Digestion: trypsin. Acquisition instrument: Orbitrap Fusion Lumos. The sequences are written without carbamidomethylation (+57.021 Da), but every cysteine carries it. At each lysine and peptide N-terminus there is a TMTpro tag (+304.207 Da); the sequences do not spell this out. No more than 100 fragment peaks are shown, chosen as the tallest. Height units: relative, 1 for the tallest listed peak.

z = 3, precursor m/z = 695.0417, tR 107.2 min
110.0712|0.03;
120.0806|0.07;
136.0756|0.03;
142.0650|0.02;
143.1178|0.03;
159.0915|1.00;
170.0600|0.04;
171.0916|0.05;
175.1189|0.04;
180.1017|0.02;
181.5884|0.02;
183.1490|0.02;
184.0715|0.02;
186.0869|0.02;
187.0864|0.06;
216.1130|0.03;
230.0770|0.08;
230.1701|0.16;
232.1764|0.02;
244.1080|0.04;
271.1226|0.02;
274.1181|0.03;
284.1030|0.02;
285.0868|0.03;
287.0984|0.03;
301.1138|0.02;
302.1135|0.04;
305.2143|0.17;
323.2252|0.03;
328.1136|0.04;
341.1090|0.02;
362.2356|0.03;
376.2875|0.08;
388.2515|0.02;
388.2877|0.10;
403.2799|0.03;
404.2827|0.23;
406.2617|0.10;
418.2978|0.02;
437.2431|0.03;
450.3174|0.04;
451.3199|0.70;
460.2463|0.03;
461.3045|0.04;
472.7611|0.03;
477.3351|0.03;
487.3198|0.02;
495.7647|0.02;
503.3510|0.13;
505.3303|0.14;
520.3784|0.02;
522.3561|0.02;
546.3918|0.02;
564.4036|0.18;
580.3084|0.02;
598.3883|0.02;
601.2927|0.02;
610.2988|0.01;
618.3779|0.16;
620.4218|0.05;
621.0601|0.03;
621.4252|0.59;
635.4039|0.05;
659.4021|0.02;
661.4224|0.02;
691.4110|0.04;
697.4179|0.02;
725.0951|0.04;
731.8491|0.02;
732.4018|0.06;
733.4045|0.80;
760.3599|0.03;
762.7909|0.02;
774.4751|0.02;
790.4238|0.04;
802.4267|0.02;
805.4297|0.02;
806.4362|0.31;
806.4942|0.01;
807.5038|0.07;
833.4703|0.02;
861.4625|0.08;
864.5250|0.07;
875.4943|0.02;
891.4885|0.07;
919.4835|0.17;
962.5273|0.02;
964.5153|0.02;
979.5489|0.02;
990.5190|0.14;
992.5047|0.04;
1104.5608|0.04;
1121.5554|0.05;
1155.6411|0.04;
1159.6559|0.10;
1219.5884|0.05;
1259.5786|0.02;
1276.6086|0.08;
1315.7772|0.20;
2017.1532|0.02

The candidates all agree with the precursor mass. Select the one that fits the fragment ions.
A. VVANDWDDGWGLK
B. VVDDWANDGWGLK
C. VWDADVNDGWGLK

Answer: B
Ion types: b and y; matched: 11 for A, 15 for B and 11 for C.

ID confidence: 0.99
Annotated peaks:
m/z 159.0915: imm W
m/z 186.0869: internal AN
m/z 216.1130: internal GW-CO
m/z 230.0770: internal ND
m/z 244.1080: internal GW
m/z 274.1181: internal DW-CO
m/z 287.0984: internal NDG
m/z 301.1138: internal AND
m/z 302.1135: internal DW
m/z 305.2143: intact tag
m/z 376.2875: a(1)
m/z 404.2827: b(1)
m/z 451.3199: y(1)
m/z 503.3510: b(2)
m/z 546.3918: y(2)-H2O
m/z 564.4036: y(2)
m/z 618.3779: b(3)
m/z 621.4252: y(3)
m/z 733.4045: b(4)
m/z 807.5038: y(4)
m/z 864.5250: y(5)
m/z 891.4885: a(5)
m/z 919.4835: b(5)
m/z 962.5273: y(6)-NH3
m/z 979.5489: y(6)
m/z 990.5190: b(6)
m/z 1104.5608: b(7)
m/z 1219.5884: b(8)
m/z 1259.5786: b(9)-NH3
m/z 1276.6086: b(9)